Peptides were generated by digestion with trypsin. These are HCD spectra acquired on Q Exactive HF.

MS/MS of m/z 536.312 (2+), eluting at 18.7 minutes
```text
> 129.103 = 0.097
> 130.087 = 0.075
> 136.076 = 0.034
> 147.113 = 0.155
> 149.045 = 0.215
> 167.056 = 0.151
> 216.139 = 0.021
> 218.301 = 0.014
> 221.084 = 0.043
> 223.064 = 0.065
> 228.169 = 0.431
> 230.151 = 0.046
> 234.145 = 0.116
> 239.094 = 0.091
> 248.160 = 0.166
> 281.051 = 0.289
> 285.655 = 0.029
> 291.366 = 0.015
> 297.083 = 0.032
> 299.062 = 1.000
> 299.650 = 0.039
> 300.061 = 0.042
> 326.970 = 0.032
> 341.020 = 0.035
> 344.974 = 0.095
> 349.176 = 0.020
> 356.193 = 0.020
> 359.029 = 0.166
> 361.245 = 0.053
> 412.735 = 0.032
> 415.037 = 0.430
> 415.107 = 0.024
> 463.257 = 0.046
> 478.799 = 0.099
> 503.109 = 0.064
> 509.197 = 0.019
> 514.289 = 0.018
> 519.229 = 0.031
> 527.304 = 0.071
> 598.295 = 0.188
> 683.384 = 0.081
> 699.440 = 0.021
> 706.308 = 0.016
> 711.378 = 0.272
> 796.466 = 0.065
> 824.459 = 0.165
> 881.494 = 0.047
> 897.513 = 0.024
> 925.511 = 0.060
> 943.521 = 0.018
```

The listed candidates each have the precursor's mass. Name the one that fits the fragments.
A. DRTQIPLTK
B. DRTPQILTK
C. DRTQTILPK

DRTPQILTK, labeled B. Ion types: b and y; matched: 11 for A, 13 for B and 5 for C.

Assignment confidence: 98%
Peaks accounted for: 147.113 -> y1 +K, 248.160 -> y2 +T, 361.245 -> y3 +L, 699.440 -> y6 +PQI, 478.799 -> y8++ +RT, 598.295 -> b5, 299.650 -> b5++, 711.378 -> b6 +I, 356.193 -> b6++, 824.459 -> b7 +L, 412.735 -> b7++, 925.511 -> b8 +T, 463.257 -> b8++, 129.103 -> y1-H2O, 130.087 -> y1-NH3, 230.151 -> y2-H2O, 683.384 -> a6, 796.466 -> a7, 897.513 -> a8, 527.304 -> precursor-H2O++